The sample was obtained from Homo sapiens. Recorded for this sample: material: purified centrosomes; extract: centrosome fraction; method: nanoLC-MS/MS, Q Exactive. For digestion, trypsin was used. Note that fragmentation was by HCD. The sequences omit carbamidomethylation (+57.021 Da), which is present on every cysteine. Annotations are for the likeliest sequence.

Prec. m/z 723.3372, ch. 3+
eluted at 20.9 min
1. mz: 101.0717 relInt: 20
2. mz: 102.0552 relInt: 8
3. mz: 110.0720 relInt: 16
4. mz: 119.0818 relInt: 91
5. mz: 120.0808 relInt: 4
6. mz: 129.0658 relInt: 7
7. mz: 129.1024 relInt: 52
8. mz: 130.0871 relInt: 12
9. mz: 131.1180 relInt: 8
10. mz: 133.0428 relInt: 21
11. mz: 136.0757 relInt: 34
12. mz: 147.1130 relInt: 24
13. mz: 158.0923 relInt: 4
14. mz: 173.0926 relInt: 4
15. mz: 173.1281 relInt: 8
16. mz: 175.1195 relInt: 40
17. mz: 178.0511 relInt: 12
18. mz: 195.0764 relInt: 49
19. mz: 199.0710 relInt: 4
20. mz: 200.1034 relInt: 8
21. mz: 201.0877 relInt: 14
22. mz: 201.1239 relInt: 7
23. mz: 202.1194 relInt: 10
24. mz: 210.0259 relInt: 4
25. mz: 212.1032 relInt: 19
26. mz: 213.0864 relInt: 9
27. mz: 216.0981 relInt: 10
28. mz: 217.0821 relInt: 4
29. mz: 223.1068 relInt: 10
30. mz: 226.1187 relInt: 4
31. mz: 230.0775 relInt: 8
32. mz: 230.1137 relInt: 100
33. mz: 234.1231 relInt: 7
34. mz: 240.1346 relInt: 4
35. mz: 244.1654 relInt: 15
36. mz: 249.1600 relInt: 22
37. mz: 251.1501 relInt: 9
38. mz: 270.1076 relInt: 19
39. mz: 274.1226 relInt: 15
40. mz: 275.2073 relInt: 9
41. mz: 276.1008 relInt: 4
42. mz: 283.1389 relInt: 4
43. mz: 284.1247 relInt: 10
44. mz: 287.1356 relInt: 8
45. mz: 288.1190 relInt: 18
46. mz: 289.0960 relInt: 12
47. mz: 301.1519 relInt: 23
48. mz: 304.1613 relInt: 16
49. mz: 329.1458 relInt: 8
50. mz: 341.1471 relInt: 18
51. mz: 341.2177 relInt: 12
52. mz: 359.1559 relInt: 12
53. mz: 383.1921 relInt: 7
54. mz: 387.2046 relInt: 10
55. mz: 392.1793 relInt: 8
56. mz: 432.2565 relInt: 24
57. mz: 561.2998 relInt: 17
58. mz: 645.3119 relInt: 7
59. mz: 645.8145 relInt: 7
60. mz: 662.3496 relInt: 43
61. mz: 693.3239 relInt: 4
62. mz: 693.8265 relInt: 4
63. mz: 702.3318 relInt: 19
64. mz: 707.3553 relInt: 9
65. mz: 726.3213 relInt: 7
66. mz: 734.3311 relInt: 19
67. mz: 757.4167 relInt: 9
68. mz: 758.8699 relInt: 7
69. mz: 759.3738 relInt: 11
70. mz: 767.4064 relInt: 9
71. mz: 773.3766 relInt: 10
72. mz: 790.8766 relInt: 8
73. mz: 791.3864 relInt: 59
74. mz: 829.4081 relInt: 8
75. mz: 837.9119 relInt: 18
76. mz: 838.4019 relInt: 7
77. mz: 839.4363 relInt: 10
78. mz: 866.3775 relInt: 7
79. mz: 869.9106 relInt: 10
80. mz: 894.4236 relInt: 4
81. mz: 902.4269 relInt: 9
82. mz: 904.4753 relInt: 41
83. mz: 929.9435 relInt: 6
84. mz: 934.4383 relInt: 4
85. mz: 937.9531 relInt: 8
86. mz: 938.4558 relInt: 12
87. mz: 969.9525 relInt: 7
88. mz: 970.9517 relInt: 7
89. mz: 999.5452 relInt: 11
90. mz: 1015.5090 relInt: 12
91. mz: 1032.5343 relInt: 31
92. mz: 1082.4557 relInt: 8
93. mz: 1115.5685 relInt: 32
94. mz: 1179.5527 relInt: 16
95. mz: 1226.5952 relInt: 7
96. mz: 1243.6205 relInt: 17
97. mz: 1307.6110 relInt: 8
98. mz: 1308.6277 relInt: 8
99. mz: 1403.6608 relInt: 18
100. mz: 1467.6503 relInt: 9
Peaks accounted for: 101.0717: immonium Q | 102.0552: immonium E | 133.0428: immonium C(cam) | 158.0923: y1-NH3 | 175.1195: y1 | 202.1194: a2 | 212.1032: b2-H2O | 213.0864: b2-NH3 | 230.1137: b2 | 270.1076: int(AES-H2O) | 283.1389: b3-H2O | 284.1247: b3-NH3 | 287.1356: y2-NH3 | 288.1190: int(AES) | 301.1519: b3 | 304.1613: y2 | 329.1458: int(QAE) | 359.1559: int(AESA) | 432.2565: y3 | 561.2998: y4 | 645.3119: y5-NH3 | 645.8145: y10-NH3++ | 662.3496: y5 | 702.3318: y11-CH4SO++ | 734.3311: y11++ | 773.3766: y6-H2O | 790.8766: y12++ | 791.3864: y6 | 837.9119: y14-CH4SO++ | 869.9106: y14++ | 902.4269: y15-CH4SO++ | 904.4753: y7 | 934.4383: y15++ | 937.9531: y16-CH4SO++ | 938.4558: y16-CH4SO++ isotope | 969.9525: y16++ | 1015.5090: y8-NH3 | 1032.5343: y8 | 1115.5685: y9-CH4SO | 1179.5527: y9 | 1307.6110: y10 | 1403.6608: y11-CH4SO | 1467.6503: y11
Top candidate: TQAESALCQM(+15.99)QLETEKER (high, 99%)
Theoretical neutral mass: 2166.9885 Da | Backbone bonds with an ion: 15 of 17 | Protein: Centrosome-associated protein CEP250 (CEP250, Q9BV73) | Residues: 910-927 | Protein's organism: Homo sapiens | Precursor neutral mass: 2166.990 Da